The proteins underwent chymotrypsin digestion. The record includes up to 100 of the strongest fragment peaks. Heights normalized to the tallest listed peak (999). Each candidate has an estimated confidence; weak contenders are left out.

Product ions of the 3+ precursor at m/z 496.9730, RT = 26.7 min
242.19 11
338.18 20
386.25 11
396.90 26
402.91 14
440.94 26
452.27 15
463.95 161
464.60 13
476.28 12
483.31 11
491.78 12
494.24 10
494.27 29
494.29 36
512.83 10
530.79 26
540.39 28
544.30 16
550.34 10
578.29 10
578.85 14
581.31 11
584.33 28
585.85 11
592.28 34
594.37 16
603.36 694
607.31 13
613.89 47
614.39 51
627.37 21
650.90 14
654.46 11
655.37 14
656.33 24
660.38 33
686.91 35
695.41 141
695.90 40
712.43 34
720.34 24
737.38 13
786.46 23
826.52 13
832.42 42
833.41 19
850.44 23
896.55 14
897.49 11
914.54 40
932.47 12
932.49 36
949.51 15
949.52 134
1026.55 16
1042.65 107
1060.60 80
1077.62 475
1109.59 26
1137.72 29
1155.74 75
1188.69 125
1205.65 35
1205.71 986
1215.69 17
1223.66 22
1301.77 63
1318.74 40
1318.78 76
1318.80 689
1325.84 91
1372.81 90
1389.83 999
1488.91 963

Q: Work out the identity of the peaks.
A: y2 (338.18), y3 (494.29), y5 (737.38), y6 (850.44), y7 (949.52), y8 (1077.62), y9 (1205.71), y9 2+ (603.36), y10 (1318.80), y11 (1389.83), y11 2+ (695.41), y11 3+ (463.95), b5 (540.39), y4-NH3 (592.28), y5-NH3 (720.34), y7-NH3 (932.49), y8-NH3 (1060.60), y8-NH3 2+ (530.79), y9-NH3 (1188.69), y10-NH3 (1301.77), y10-H2O 2+ (650.90), y11-NH3 (1372.81), y11-NH3 2+ (686.91), parent (1488.91), internal IK (242.19)

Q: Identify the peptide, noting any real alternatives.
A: VAIKKVLQDRRY, 99%